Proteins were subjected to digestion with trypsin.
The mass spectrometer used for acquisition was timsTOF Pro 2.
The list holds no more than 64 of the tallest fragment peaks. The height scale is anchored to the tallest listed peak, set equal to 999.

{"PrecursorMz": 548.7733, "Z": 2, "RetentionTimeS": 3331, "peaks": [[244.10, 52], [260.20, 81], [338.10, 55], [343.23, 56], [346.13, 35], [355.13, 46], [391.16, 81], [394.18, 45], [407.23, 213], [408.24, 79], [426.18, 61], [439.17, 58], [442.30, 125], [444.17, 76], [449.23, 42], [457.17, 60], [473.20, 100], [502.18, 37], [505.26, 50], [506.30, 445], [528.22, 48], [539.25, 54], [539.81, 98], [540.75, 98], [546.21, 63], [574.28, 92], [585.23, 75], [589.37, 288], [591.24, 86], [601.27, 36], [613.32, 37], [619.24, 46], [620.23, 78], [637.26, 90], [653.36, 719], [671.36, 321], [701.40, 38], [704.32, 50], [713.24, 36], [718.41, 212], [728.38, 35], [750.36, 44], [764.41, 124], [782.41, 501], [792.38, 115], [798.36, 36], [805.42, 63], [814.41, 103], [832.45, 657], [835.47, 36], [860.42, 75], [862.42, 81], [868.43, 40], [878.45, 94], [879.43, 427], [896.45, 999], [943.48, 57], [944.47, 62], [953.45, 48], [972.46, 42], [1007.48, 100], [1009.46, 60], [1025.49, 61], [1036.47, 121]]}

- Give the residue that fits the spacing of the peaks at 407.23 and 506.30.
  Subtraction gives 99.07, which matches the residue mass of valine (V) (99.07).

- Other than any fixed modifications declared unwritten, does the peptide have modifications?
  Yes, it bears oxidation on M7.

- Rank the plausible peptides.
  AENEFVM[+15.9949]LK
Certainty: 0.99

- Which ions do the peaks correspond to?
  y2 260.20; y3-CH4SO 343.23; internal NEF 391.16; internal FVM[+15.9949] 394.18; y3 407.23; y4-CH4SO 442.30; b4 444.17; y4 506.30; y5-CH4SO 589.37; b5 591.24; y5 653.36; y6-CH4SO 718.41; y6-H2O 764.41; y6 782.41; y7-CH4SO 832.45; y7-H2O 878.45; y7-NH3 879.43; y7 896.45; y8-H2O 1007.48; y8 1025.49

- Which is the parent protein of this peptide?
  Keratin, type II cytoskeletal 5 (KRT5, P13647), residues 268 to 276.